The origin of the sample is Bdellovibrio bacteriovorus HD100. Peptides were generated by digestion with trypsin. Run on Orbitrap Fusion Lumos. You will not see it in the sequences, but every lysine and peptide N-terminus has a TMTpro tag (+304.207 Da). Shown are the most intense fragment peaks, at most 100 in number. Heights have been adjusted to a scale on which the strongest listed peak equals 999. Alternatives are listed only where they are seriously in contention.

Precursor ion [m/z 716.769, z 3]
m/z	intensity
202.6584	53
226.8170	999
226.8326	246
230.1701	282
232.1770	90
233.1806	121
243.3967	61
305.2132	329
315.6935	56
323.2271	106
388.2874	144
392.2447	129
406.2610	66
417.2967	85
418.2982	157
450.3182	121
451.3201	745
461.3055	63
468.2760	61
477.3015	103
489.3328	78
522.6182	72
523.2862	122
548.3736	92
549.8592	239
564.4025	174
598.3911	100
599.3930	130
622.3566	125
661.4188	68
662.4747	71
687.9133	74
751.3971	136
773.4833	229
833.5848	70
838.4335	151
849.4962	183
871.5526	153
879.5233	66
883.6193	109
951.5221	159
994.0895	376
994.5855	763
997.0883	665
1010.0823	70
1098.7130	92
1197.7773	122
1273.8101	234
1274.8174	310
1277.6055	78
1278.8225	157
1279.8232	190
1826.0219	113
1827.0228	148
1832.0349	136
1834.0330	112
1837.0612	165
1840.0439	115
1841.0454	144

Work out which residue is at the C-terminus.
Residue: lysine (K).

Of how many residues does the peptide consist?
A total of 11 residues.

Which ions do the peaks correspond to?
| m/z | ion |
|---|---|
| 451.3201 | y(1) |
| 883.6193 | y(2) |
| 1098.7130 | y(4) |
| 549.8592 | y(4) 2+ |
| 1197.7773 | y(5) |
| 599.3930 | y(5) 2+ |
| 392.2447 | b(1) |
| 523.2862 | b(2) |
| 622.3566 | b(3) |
| 751.3971 | b(4) |
| 838.4335 | b(5) |
| 951.5221 | b(6) |
| 849.4962 | b(10) 2+ |
| 305.2132 | cleaved tag |

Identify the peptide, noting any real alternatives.
SMVESLVSQKK (confidence 99%)

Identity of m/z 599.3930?
For m/z 599.3930, the assignment is y(5) 2+: the last 5 residues (VSQKK), charge 2+.